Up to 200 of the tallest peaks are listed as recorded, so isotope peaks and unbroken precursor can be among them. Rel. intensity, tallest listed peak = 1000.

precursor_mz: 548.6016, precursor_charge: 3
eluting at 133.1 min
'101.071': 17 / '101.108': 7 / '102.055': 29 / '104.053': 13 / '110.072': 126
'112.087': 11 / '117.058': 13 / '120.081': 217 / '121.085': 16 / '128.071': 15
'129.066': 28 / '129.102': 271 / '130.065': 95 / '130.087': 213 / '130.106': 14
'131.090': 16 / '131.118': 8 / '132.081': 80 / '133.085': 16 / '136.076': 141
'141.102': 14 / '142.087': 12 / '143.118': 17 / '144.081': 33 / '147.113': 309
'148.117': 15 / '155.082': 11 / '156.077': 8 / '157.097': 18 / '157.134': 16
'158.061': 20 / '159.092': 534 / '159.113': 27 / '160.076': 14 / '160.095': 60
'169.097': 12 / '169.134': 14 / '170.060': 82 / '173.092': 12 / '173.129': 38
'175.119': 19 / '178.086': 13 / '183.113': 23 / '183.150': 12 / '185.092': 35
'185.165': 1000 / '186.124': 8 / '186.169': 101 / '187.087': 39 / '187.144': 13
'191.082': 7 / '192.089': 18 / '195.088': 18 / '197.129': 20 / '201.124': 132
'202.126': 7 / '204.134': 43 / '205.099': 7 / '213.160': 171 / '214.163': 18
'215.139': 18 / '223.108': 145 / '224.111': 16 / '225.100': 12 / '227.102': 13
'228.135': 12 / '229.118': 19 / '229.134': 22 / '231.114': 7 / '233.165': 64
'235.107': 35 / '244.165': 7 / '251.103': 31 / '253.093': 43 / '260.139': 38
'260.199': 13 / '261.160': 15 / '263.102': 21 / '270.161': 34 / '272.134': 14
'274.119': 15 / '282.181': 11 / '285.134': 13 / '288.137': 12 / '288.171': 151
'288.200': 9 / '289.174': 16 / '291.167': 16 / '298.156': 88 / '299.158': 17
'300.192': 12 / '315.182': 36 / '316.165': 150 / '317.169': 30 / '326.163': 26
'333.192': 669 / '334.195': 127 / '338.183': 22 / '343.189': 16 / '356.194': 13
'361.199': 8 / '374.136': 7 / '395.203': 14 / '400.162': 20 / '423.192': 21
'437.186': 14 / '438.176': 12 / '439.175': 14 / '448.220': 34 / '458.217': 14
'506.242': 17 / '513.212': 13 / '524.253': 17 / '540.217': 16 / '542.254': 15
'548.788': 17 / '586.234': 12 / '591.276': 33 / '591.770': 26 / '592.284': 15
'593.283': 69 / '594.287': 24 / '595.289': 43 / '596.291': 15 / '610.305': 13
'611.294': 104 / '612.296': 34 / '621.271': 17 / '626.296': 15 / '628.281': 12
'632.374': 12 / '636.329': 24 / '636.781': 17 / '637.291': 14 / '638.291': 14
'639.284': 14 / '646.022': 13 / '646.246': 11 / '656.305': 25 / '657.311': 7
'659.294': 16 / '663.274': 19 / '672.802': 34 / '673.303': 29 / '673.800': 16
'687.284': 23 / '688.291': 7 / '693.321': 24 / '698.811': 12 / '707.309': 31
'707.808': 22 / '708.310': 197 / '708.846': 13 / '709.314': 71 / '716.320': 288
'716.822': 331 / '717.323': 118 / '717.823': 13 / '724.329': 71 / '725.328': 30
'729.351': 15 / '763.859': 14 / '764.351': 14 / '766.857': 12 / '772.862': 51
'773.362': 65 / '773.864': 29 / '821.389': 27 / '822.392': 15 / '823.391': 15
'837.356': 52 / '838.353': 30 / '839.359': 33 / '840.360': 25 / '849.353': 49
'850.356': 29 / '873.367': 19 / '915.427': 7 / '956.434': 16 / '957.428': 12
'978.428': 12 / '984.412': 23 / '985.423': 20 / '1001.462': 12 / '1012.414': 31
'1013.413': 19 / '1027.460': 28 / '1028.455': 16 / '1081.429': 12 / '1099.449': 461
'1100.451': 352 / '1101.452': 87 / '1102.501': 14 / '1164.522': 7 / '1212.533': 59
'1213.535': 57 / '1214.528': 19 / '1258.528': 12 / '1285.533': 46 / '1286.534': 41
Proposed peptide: VISYWRN(+0.98)EFDWK - confident, 99%
PTMs: deamidation on N7; Precursor mass error: +3.0 ppm; Intensity explained: 59%; Backbone bonds with an ion: 10 of 11; Organism: Homo sapiens; Stretches of unproven order: W5-R6
Fragment assignments: 147.11: y1 | 333.19: y2 | 448.22: y3 | 595.29: y4 | 724.33: y5 | 839.36: y6 | 591.28: y8²⁺ | 672.80: y9²⁺ | 716.32: y10²⁺ | 772.86: y11²⁺ | 213.16: b2 | 300.19: b3 | 656.31: b10²⁺ | 129.10: y1-H2O | 130.09: y1-NH3 | 315.18: y2-H2O | 316.17: y2-NH3 | 707.31: y5-NH3 | 978.43: y7-NH3 | 1164.52: y8-NH3 | 763.86: y11-H2O²⁺ | 764.35: y11-NH3²⁺ | 282.18: b3-H2O | 185.17: a2 | 822.39: p²⁺ | 173.13: int IS-CO | 183.11: int IS-H2O | 201.12: int IS | 223.11: int SY-CO | 235.11: int FD-CO | 251.10: int SY | 263.10: int FD | 272.13: int RN(+0.98) | 343.19: int WR | 437.19: int SYW | 458.22: int WRN(+0.98) | 593.28: int SYWR | 101.11: K immonium | 102.06: E immonium | 112.09: R-NH3 immonium | 120.08: F immonium | 136.08: Y immonium | 159.09: W immonium | 121.09: F immonium 13C | 130.11: y1-H2O 13C | 131.09: y1-NH3 13C | 148.12: y1 13C | 160.10: W immonium 13C | 186.17: a2 13C | 202.13: int IS 13C | 214.16: b2 13C | 224.11: int SY-CO 13C | 317.17: y2-NH3 13C | 334.20: y2 13C | 594.29: int SYWR 13C | 596.29: y4 13C | 673.30: y9²⁺ 13C | 673.80: y9²⁺ 13C2 | 716.82: y10²⁺ 13C | 717.32: y10²⁺ 13C2 | 717.82: y10²⁺ 13C3 | 725.33: y5 13C | 773.36: y11²⁺ 13C | 773.86: y11²⁺ 13C2 | 840.36: y6 13C

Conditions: Organism(s): Homo sapiens. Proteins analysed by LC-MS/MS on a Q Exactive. Sample conditions: method: Q Exactive, LC-MS/MS. For digestion, trypsin was used. Peptides were fragmented with HCD.